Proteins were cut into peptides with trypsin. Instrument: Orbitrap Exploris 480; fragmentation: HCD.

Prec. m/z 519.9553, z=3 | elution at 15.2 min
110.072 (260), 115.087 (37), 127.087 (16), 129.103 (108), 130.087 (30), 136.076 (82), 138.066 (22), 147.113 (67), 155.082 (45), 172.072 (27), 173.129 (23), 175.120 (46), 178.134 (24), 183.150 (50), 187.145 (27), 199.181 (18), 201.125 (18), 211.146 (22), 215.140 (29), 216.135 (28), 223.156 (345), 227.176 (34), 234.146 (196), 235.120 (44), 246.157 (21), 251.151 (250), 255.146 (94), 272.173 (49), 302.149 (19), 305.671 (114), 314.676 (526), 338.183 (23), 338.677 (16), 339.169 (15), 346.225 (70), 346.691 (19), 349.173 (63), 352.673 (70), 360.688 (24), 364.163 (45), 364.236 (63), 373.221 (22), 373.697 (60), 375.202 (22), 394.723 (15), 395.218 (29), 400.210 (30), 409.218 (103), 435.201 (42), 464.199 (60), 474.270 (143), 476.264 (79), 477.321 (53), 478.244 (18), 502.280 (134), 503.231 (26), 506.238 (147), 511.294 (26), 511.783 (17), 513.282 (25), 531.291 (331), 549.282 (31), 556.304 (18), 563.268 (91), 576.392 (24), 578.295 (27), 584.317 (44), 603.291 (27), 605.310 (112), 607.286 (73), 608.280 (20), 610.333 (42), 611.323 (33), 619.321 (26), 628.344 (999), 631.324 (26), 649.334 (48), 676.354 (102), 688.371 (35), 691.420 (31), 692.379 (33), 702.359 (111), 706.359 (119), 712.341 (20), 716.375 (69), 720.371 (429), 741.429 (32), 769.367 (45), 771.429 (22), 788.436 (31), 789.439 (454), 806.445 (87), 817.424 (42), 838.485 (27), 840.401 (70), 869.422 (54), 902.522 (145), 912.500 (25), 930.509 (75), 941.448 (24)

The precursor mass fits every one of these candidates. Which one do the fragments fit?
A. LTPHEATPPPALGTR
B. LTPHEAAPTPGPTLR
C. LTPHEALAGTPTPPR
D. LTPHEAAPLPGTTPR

Final answer: D, LTPHEAAPLPGTTPR. Matched b and y ion counts: 5 for A, 11 for B, 6 for C and 17 for D.

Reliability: confident
Annotated peaks: 110.072: imm. H | 127.087: internal-PG-CO | 155.082: internal-PG | 175.120: y1 | 183.150: internal-PL-CO | 187.145: a2 | 211.146: internal-PL | 215.140: b2 | 235.120: internal-PH | 255.146: y2-NH3 | 272.173: y2 | 305.671: y6-H2O++ | 314.676: y6++ | 360.688: b7++ | 364.163: internal-PHE | 373.221: y3 | 400.210: b8-H2O++ | 409.218: b8++ | 435.201: internal-PHEA | 474.270: y4 | 506.238: internal-PHEAA | 513.282: y5-H2O | 531.291: y5 | 578.295: b5 | 584.317: b12-H2O++ | 603.291: internal-PHEAAP | 610.333: y6-H2O | 611.323: y6-NH3 | 628.344: y6 | 631.324: b6-H2O | 649.334: b6 | 692.379: a7 | 702.359: b7-H2O | 720.371: b7 | 741.429: y7 | 817.424: b8 | 838.485: y8 | 912.500: b9-H2O | 930.509: b9
Probably mixed in: HILIVDDSK [z=2] - 147.113: y1 | 234.146: y2 | 251.151: b2 | 349.173: y3 | 364.236: b3 | 464.199: y4 | 477.321: b4 | 563.268: y5 | 576.392: b5 | 676.354: y6 | 691.420: b6 | 789.439: y7 | 806.445: b7 | 902.522: y8